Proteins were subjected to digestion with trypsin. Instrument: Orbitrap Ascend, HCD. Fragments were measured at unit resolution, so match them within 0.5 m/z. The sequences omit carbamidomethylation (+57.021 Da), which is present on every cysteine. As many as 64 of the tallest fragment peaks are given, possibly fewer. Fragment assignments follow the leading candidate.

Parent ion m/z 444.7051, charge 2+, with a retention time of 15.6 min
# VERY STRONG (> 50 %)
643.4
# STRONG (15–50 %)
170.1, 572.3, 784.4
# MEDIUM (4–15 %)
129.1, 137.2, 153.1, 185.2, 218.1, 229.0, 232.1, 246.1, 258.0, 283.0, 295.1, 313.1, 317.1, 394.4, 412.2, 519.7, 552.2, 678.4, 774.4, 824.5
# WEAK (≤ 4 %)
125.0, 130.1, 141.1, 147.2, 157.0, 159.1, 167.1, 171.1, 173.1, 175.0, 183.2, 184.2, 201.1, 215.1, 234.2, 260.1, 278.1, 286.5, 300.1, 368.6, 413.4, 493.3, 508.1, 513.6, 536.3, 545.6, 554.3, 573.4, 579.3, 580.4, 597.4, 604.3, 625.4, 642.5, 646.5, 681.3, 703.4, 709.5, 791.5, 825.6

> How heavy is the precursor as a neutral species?
887.396 Da, calculated as (m/z − 1.00728) × 2.

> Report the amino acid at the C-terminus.
Arginine, written R.

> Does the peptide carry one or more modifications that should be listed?
Yes - a heavy SILAC label on R7.

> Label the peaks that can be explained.
* 167.1 = y1-H2O
* 185.2 = y1
* 218.1 = a2
* 229.0 = b2-NH3
* 246.1 = b2
* 300.1 = b3-NH3
* 313.1 = y2
* 317.1 = b3
* 412.2 = y3
* 413.4 = y3 isotope
* 554.3 = y4-H2O
* 572.3 = y4
* 573.4 = y4 isotope
* 643.4 = y5
* 774.4 = y6

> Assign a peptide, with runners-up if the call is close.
{"NMACVQR[+10.0083]": "99%"}

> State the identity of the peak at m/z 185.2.
The signal at m/z 185.2 corresponds to y1, namely the last residue (R), charge 1+.